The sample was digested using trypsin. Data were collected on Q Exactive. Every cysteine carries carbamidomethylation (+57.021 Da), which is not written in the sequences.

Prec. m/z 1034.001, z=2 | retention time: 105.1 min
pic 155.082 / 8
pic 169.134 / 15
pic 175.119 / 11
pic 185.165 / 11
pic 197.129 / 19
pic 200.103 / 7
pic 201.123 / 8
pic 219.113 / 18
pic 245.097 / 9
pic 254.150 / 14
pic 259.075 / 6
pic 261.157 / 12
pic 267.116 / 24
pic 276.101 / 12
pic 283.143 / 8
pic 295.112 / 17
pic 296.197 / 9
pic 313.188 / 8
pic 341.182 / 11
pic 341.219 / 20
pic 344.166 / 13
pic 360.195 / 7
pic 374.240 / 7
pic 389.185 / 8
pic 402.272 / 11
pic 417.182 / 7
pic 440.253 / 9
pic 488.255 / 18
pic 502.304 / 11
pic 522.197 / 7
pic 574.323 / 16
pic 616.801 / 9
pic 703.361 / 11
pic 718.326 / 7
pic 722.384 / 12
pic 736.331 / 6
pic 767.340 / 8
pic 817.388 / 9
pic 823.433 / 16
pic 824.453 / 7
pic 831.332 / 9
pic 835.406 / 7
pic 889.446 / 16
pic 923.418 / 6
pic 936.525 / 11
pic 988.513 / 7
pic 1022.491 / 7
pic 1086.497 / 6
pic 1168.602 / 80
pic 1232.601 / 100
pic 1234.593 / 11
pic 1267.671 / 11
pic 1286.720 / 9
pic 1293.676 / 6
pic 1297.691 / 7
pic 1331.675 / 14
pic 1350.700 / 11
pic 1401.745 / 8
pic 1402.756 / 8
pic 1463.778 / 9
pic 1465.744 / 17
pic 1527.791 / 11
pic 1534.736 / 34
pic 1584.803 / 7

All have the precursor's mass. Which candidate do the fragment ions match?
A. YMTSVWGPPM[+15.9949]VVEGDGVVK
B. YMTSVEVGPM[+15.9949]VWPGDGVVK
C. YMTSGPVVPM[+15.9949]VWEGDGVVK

C. Matched b and y ions by option: 5 for A, 4 for B and 13 for C.

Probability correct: 99%
What each peak is: 1232.60 is y11; 1168.60 is y11-64; 267.12 is a2; 295.11 is b2; 889.45 is y8; 574.32 is y6; 254.15 is internal-GPV; 1331.68 is y12; 344.17 is internal-VPM[+15.9949]; 341.18 is internal-SGPV; 1527.79 is y14; 703.36 is y7; 402.27 is y4; 1267.67 is y12-64; 817.39 is b8-18; 616.80 is y11(2+); 296.20 is internal-PVV; 835.41 is b8; 988.51 is y9; 522.20 is b5-18; 1584.80 is y15; 718.33 is b7-18; 736.33 is b7